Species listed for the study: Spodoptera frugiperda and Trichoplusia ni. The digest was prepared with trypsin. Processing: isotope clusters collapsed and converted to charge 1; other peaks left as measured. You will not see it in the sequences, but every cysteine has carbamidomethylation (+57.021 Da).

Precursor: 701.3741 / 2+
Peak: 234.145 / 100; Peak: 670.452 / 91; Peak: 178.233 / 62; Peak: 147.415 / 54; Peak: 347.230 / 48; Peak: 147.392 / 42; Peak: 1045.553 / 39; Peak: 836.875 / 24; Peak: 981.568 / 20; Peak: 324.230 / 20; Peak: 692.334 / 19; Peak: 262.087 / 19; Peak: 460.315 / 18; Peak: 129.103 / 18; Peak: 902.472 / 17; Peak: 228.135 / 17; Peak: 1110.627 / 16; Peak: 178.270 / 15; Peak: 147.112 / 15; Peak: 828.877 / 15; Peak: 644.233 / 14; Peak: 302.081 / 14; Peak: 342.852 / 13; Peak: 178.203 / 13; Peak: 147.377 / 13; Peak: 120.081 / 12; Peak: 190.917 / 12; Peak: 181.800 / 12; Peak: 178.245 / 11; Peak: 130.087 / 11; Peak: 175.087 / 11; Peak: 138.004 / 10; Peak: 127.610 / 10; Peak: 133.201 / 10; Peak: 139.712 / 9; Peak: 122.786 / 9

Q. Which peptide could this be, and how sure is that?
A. GGIENNM(ox)PILISK [confident, 99%]

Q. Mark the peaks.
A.
- 147.112: y1
- 234.145: y2
- 347.230: y3
- 460.315: y4
- 670.452: y6
- 228.135: b3
- 129.103: y1-18
- 130.087: y1-17
- 981.568: y9-64
- 324.230: int. PIL